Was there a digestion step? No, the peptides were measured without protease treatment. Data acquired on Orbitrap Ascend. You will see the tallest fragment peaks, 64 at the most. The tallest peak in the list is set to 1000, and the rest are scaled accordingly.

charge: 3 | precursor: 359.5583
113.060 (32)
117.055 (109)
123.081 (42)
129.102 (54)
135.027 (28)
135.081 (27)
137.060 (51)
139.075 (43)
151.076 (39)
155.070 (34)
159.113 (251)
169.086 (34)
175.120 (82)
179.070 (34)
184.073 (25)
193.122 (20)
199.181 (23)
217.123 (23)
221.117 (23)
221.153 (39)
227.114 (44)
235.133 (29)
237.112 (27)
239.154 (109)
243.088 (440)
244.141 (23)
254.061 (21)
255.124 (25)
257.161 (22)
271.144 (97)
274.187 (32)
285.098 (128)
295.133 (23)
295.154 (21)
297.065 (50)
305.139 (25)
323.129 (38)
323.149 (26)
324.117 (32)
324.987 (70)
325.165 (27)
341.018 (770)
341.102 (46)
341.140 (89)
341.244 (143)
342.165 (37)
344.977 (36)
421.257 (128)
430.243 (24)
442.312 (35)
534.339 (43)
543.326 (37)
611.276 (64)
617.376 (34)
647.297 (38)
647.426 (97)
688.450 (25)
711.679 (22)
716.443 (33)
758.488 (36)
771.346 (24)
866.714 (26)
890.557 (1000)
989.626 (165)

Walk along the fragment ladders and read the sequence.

Precursor at m/z 359.5583 and 3+, hence neutral mass 1075.653 Da.

y ladder, starting at 19.018 for water plus a proton, read from the C-terminus:
y1 175.120: +156.102 = R
y2 274.187: +99.067 = V
y3 421.257: +147.070 = F
y4 534.339: +113.082 = L/I
y5 647.426: +113.087 = L/I
y7 890.557: +243.131 = possibly D + K, or R + S (order not shown)
y8 989.626: +99.069 = V
What is left from the last y ion to MH+: 87.03 = S

The b-ion series, read from the N-terminus, with a start of 1.007 (one proton):
b ion 430.243: +429.236 = a gap that this step does not resolve
b ion 543.326: +113.083 = L/I

That gives SV[243.131 Da]LLFVR; these steps do not settle the rest. L stands for leucine or isoleucine, which have the same mass.

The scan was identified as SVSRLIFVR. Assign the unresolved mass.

- SR: calculated 243.133, observed 243.131
Whole peptide: calculated 1075.650 Da, measured 1075.653.

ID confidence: 99%
Fragment ions:
y1: 175.120
y2: 274.187
y3: 421.257
y4: 534.339
y5: 647.426
y7: 890.557
y8: 989.626
b4: 430.243
b5: 543.326
y2-NH3: 257.161
a2: 159.113